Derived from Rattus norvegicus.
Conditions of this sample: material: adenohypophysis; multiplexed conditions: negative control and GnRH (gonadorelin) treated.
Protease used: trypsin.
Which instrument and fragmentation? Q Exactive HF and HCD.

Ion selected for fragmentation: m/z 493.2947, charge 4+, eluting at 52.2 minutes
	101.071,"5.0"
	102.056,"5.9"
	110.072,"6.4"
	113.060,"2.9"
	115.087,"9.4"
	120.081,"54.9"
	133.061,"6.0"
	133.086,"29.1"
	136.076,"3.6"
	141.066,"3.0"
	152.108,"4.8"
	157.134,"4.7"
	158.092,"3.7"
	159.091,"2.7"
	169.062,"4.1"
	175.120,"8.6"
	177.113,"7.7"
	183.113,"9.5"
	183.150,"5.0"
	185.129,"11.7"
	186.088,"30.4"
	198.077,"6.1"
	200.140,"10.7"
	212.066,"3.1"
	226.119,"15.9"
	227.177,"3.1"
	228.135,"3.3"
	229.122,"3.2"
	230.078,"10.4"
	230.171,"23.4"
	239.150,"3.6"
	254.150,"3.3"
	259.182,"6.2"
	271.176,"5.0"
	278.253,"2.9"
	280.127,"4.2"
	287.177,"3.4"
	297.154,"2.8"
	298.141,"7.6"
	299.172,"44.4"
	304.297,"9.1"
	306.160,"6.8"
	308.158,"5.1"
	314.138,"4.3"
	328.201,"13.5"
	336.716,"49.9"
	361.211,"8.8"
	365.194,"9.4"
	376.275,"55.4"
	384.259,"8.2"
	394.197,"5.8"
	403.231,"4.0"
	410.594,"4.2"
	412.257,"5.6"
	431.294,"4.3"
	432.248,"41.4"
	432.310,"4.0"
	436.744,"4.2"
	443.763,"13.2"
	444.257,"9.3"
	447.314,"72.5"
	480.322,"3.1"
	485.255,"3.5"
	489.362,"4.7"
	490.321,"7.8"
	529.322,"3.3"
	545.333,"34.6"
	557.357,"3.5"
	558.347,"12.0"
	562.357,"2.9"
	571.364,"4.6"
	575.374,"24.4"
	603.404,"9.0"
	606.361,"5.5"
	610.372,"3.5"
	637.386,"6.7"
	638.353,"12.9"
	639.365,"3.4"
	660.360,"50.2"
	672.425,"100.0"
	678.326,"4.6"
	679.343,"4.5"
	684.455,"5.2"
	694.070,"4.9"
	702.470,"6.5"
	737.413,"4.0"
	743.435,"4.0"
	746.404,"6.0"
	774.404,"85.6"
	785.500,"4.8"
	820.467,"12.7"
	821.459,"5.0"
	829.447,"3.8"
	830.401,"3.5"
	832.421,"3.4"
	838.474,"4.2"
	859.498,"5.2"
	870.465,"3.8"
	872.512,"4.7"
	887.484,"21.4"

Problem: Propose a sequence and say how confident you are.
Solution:
1. [TMT6plex]-MALDNLLANLPQAK[TMT6plex]: 99%

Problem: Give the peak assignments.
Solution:
376.275	y1+
447.314	y2+
575.374	y3+
672.425	y4+
336.716	y4++
361.211	b1+
432.248	b2+
545.333	b3+
660.360	b4+
774.404	b5+
887.484	b6+
558.347	y3-NH3+
328.201	y4-NH3++
870.465	b6-NH3+
746.404	a5+
859.498	a6+
157.134	int AL-CO
158.092	int AN-CO
185.129	int AL
186.088	int AN
200.140	int NL-CO
226.119	int PQ
227.177	int LL
228.135	int NL
230.078	int DN
297.154	int PQA
299.172	int LAN
412.257	int NLLA
101.071	imm(Q)
230.171	cleaved tag